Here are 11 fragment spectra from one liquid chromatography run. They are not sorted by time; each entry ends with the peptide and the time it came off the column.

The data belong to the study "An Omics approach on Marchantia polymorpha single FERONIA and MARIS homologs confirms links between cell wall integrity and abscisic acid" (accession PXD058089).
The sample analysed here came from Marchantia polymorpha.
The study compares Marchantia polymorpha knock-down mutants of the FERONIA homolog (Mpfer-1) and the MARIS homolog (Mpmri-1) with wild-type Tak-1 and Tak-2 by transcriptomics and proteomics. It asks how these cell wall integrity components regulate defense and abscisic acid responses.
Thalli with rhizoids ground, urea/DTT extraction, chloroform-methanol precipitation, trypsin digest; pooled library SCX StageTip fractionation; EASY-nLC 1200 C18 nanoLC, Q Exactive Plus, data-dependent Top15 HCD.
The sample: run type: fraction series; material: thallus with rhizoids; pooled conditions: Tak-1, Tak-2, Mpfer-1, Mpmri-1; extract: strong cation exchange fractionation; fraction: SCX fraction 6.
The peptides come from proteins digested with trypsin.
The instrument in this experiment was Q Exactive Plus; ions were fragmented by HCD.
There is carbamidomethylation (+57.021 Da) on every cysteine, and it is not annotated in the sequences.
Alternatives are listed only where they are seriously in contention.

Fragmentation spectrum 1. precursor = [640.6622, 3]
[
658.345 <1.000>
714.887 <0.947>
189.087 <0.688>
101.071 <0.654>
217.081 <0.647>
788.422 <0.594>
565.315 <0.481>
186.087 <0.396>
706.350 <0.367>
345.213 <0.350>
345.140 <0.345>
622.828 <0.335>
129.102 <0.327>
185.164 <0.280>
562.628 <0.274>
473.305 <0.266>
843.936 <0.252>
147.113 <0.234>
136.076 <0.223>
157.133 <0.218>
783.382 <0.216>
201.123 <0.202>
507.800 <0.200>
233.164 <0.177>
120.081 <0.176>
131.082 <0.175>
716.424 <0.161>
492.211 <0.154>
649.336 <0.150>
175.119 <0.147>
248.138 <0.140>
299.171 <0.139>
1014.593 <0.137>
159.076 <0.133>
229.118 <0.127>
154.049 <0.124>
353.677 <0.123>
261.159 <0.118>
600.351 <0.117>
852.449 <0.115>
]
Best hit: SEQFLADDGQIKDKPTK, 99%
Annotated peaks: {"Imm-Q": 101.071, "Imm-F": 120.081, "y1-H2O+": 129.102, "y1+": 147.113, "internal-GQ": 186.087, "a2+": 189.087, "b2+": 217.081, "internal-FL-CO": 233.164, "internal-FL": 261.159, "internal-GQI": 299.171, "b3+": 345.140, "y3+": 345.213, "y4+": 473.305, "b4+": 492.211, "y9++": 507.800, "y10++": 565.315, "y11++": 622.828, "y12-H2O++": 649.336, "y12++": 658.345, "y13++": 714.887, "y6+": 716.424, "y14++": 788.422, "y15-NH3++": 843.936, "y15++": 852.449, "y9+": 1014.593}
Recorded at 43.8 min

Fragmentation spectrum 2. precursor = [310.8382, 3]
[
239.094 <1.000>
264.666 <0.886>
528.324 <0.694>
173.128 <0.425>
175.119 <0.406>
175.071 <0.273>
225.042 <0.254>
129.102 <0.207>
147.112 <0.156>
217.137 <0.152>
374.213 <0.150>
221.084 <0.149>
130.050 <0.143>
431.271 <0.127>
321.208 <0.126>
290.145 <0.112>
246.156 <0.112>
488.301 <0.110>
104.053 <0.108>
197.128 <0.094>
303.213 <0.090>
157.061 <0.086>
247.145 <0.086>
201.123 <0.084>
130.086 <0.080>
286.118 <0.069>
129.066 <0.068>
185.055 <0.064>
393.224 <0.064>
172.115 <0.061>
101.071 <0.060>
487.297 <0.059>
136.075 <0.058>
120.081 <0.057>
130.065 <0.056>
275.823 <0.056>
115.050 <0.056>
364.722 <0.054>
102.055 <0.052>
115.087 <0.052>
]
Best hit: DSSLPQKR, 99%
Annotated peaks: {"Imm-Q": 101.071, "a2+": 175.071, "y1+": 175.119, "b2-H2O+": 185.055, "y4++": 264.666, "y2+": 303.213, "y5++": 321.208, "y6++": 364.722, "y3+": 431.271, "y4+": 528.324}
Recorded at 8.6 min

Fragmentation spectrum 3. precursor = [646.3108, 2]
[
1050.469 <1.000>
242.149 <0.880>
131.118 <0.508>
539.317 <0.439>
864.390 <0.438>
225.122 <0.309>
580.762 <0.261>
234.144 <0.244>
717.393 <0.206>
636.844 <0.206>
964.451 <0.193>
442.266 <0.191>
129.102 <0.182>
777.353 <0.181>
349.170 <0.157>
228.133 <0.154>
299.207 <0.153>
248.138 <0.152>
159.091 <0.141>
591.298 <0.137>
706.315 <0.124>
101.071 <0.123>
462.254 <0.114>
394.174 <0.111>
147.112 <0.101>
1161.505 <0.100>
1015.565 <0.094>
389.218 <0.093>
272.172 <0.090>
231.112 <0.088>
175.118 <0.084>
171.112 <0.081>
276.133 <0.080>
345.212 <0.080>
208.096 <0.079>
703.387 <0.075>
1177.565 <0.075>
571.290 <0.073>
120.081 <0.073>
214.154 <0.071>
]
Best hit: IQWSADEIDSK, 99%
Annotated peaks: {"Imm-Q": 101.071, "y1-H2O+": 129.102, "y1+": 147.112, "Imm-W": 159.091, "a2+": 214.154, "b2-NH3+": 225.122, "y2+": 234.144, "b2+": 242.149, "y3+": 349.170, "y4+": 462.254, "y10-H2O++": 580.762, "y5+": 591.298, "y7+": 777.353, "y8+": 864.390, "y9+": 1050.469, "y10-NH3+": 1161.505}
Further peaks fit a co-eluting peptide: QFLQAYPPPTK [z=2] - b2+ 276.133, y3+ 345.212, b3+ 389.218, y4+ 442.266, y5+ 539.317
Recorded at 62.6 min

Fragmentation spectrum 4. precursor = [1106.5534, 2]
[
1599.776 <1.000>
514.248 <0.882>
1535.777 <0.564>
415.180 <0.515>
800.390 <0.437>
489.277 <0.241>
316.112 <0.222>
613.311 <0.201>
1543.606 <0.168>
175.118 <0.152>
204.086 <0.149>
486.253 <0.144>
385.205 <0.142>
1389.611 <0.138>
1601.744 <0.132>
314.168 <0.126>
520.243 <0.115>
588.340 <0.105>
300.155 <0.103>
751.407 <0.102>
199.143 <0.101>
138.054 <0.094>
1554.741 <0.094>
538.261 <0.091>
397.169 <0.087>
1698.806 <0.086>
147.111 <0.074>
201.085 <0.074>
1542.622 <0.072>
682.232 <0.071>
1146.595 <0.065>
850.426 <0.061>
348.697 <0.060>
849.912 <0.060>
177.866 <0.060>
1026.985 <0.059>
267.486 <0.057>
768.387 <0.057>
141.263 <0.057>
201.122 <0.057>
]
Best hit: VVDAEVPLSEM(ox)FQYVSNLR, 99%
Annotated peaks: {"y1+": 175.118, "b2+": 199.143, "internal-AE": 201.085, "internal-LS": 201.122, "internal-AEV": 300.155, "b3+": 314.168, "internal-DAE": 316.112, "b4+": 385.205, "internal-VDAE": 415.180, "a5+": 486.253, "y4+": 489.277, "b5+": 514.248, "internal-FQYV": 538.261, "y5+": 588.340, "b6+": 613.311, "y6+": 751.407, "y13-CH4SO++": 768.387, "y13++": 800.390, "y13-CH4SO+": 1535.777, "y13+": 1599.776}
Recorded at 88.8 min

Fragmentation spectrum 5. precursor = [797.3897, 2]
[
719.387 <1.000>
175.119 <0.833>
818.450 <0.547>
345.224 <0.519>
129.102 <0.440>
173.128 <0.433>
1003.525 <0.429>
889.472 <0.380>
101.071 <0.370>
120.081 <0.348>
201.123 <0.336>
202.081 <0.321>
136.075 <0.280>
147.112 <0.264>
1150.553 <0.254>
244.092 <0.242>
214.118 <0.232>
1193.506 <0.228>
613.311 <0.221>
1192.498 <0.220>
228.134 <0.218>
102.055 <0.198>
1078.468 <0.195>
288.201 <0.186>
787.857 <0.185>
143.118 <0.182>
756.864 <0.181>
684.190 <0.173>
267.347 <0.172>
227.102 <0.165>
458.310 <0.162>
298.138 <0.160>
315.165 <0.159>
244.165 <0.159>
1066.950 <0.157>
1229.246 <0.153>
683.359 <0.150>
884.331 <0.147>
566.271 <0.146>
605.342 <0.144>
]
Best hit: SLNEM(ox)NAVNM(ox)LGIR, 99%
Annotated peaks: {"Imm-E": 102.055, "a2+": 173.128, "y1+": 175.119, "b2+": 201.123, "internal-VN": 214.118, "internal-LN": 228.134, "internal-NE": 244.092, "y2+": 288.201, "b3-NH3+": 298.138, "b3+": 315.165, "y3+": 345.224, "y4+": 458.310, "y5+": 605.342, "y6+": 719.387, "y7+": 818.450, "y9+": 1003.525, "y10+": 1150.553}
Recorded at 70.4 min

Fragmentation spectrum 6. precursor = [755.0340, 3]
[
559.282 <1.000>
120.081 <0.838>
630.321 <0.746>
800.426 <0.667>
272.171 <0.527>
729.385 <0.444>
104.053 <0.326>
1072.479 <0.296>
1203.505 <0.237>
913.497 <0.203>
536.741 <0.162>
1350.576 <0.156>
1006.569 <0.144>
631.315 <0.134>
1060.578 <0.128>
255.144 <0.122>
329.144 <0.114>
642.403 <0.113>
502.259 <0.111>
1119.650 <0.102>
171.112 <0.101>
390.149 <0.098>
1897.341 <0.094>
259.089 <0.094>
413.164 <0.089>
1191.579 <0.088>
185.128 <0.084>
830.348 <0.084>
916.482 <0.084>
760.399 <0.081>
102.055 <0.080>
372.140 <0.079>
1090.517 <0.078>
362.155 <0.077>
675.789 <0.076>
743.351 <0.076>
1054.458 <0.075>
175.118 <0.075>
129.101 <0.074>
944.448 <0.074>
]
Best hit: EEATAQEALEMFIAVAGTEPR, 99%
Annotated peaks: {"a1+": 102.055, "Imm-M": 104.053, "Imm-F": 120.081, "internal-AV": 171.112, "y1+": 175.118, "internal-AL": 185.128, "y2-NH3+": 255.144, "b2+": 259.089, "y2+": 272.171, "internal-AQE": 329.144, "b4-H2O+": 413.164, "y4+": 502.259, "y5+": 559.282, "y6+": 630.321, "y7+": 729.385, "y8+": 800.426, "b8+": 830.348, "y9+": 913.497, "b10-H2O+": 1054.458, "y10+": 1060.578, "b10+": 1072.479, "b11+": 1203.505, "b12+": 1350.576}
Recorded at 98.8 min

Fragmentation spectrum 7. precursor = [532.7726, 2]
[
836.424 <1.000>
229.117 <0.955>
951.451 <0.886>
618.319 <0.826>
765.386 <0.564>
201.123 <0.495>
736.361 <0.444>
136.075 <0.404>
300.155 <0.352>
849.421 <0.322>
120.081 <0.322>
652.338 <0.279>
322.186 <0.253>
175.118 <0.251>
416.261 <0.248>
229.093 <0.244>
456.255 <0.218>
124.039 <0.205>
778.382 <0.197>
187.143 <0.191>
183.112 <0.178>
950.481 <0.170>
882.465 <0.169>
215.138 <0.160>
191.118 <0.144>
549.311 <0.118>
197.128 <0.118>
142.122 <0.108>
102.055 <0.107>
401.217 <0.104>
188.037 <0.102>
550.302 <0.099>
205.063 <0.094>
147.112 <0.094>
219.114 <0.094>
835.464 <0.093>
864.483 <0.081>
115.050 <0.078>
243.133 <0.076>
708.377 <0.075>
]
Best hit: IDAFSDQIR, 99%
Annotated peaks: {"Imm-F": 120.081, "y1+": 175.118, "internal-AF-CO": 191.118, "a2+": 201.123, "internal-AF": 219.114, "b2+": 229.117, "b3+": 300.155, "y3+": 416.261, "y5+": 618.319, "y6+": 765.386, "y7+": 836.424, "y8+": 951.451}
Recorded at 56.1 min

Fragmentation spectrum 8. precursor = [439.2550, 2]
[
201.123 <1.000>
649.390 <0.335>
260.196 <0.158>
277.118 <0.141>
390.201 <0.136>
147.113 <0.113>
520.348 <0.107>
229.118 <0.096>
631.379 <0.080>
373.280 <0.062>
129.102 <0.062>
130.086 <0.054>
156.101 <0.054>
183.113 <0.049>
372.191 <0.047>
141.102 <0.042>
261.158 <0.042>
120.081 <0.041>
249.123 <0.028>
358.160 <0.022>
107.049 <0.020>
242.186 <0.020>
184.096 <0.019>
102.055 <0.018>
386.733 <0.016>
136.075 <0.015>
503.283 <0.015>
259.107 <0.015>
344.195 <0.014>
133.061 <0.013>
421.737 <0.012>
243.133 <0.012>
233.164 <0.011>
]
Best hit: DIEFLLK, 99%
Annotated peaks: {"Imm-E": 102.055, "Imm-F": 120.081, "y1-H2O+": 129.102, "y1-NH3+": 130.086, "y1+": 147.113, "a2+": 201.123, "b2+": 229.118, "internal-FL-CO": 233.164, "y2-H2O+": 242.186, "internal-IE": 243.133, "internal-EF-CO": 249.123, "internal-EF-H2O": 259.107, "y2+": 260.196, "internal-FL": 261.158, "internal-EF": 277.118, "b3+": 358.160, "internal-IEF-H2O": 372.191, "y3+": 373.280, "internal-IEF": 390.201, "internal-IEFL": 503.283, "y4+": 520.348, "y5-H2O+": 631.379, "y5+": 649.390}
Recorded at 82.6 min

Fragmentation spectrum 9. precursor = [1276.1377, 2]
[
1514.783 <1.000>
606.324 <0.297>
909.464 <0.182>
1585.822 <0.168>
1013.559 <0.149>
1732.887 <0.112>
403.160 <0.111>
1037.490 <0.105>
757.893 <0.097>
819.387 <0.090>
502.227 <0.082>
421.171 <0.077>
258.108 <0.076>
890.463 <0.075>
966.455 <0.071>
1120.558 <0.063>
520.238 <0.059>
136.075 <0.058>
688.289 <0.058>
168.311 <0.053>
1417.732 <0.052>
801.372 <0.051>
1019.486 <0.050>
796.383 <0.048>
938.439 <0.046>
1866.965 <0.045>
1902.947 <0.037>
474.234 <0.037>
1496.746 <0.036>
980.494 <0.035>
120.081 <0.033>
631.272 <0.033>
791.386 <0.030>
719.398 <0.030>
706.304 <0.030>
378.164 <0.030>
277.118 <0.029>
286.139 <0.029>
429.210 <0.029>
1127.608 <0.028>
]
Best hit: EQYVEGLFAPPTVTEGNIPSQFK, 99%
Annotated peaks: {"Imm-F": 120.081, "Imm-Y": 136.075, "b2+": 258.108, "internal-VEG": 286.139, "b3-H2O+": 403.160, "b3+": 421.171, "b4-H2O+": 502.227, "b4+": 520.238, "y5+": 606.324, "b5-H2O+": 631.272, "b6-H2O+": 688.289, "b6+": 706.304, "y14++": 757.893, "b7-H2O+": 801.372, "b7+": 819.387, "y8+": 890.463, "b8+": 966.455, "b9-H2O+": 1019.486, "b9+": 1037.490, "y10+": 1120.558, "y13+": 1417.732, "y14+": 1514.783, "y15+": 1585.822, "y16+": 1732.887}
Recorded at 89.3 min

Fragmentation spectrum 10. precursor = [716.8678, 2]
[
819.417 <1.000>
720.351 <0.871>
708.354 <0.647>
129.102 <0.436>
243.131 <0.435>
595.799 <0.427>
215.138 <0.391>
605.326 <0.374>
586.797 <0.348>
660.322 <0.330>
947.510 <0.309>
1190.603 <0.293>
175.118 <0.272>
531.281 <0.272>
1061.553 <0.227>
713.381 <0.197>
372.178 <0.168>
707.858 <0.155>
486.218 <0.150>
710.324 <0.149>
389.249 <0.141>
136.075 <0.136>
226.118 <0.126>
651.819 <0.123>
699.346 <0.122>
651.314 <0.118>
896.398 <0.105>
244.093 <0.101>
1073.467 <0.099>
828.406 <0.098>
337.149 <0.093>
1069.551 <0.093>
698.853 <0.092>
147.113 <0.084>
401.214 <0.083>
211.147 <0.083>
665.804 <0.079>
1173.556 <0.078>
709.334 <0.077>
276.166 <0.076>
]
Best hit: LEENKVDSELTR, 99%
Annotated peaks: {"y1+": 175.118, "a2+": 215.138, "b2+": 243.131, "internal-EN": 244.093, "y2+": 276.166, "b3+": 372.178, "y3+": 389.249, "b4+": 486.218, "y9++": 531.281, "y10-H2O++": 586.797, "y10++": 595.799, "y5+": 605.326, "y11-H2O++": 651.314, "y11-H2O++ 13C": 651.819, "y11++": 660.322, "parent-H2O++": 707.858, "parent-NH3++": 708.354, "b6+": 713.381, "y6+": 720.351, "y7+": 819.417, "b7+": 828.406, "y8+": 947.510, "y9+": 1061.553, "y10+": 1190.603}
Recorded at 37.9 min

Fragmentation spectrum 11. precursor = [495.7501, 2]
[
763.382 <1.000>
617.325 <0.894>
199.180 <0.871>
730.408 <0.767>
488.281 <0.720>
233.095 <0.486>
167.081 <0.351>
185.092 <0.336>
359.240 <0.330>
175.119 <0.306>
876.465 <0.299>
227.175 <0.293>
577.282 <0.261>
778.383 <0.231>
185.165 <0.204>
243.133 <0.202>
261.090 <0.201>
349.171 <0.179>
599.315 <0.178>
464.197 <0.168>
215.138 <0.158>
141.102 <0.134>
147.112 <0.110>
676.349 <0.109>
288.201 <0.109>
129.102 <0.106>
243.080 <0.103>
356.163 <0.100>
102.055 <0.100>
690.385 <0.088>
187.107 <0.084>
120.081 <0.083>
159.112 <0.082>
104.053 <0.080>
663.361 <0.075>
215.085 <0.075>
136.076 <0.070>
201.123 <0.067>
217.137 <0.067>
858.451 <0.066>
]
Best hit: EMLEEALR, 99%
Annotated peaks: {"a1+": 102.055, "Imm-M": 104.053, "y1+": 175.119, "internal-LE-CO": 215.138, "a2+": 233.095, "b2-H2O+": 243.080, "internal-LE": 243.133, "b2+": 261.090, "y2+": 288.201, "b3-H2O+": 356.163, "y3+": 359.240, "y4+": 488.281, "y5-H2O+": 599.315, "y5+": 617.325, "y6+": 730.408}
Further peaks fit a co-eluting peptide: ILSVLDSDK [z=2] - y1+ 147.112, b2+ 227.175, y3+ 349.171, y4+ 464.197, y5+ 577.282, y6+ 676.349, y7+ 763.382, y8+ 876.465
Recorded at 57.4 min